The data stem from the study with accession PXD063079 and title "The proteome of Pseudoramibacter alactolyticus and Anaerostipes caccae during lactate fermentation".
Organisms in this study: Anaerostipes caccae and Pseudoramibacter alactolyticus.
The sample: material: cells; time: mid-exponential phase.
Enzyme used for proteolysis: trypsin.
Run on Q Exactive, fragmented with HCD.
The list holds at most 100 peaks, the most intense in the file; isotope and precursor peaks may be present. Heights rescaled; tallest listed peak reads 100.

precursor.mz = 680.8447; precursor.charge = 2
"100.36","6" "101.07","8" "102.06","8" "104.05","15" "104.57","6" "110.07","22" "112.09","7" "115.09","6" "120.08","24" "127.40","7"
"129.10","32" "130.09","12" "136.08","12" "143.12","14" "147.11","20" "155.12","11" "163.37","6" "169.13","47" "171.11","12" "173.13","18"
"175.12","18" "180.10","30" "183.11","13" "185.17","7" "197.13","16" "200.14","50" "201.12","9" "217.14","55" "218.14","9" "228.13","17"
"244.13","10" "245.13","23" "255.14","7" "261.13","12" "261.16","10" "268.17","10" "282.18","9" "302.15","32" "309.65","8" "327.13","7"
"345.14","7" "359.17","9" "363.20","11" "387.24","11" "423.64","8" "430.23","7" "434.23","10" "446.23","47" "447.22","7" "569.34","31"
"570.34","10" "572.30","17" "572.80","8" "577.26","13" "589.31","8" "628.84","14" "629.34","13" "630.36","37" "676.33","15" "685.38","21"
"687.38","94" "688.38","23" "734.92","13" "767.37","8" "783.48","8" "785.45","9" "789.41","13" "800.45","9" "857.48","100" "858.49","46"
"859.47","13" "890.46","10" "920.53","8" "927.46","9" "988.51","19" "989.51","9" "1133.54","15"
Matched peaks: 101.07 -> imm Q, 104.05 -> imm M, 129.10 -> y1-H2O, 130.09 -> y1-NH3, 147.11 -> y1, 200.14 -> a2, 228.13 -> b2, 244.13 -> y2-H2O, 446.23 -> y4, 577.26 -> y5, 676.33 -> y6, 789.41 -> y7, 890.46 -> y8, 1133.54 -> y10
Putative peptide: NLDQTIVMPSDK 99%
Modified residues: none
Formula: C57H97N15O21S
Calculated mass: 1359.6704 Da
Mass error: +3.3 ppm
Intensity explained: 20%
Cleavages seen: 7 of 11
From protein: Fibronectin type III domain protein (ANACAC_03603, B0MIZ8)
Protein's organism: Anaerostipes caccae
Stretches of unproven order: N1-L2, D3-Q4, P9-D11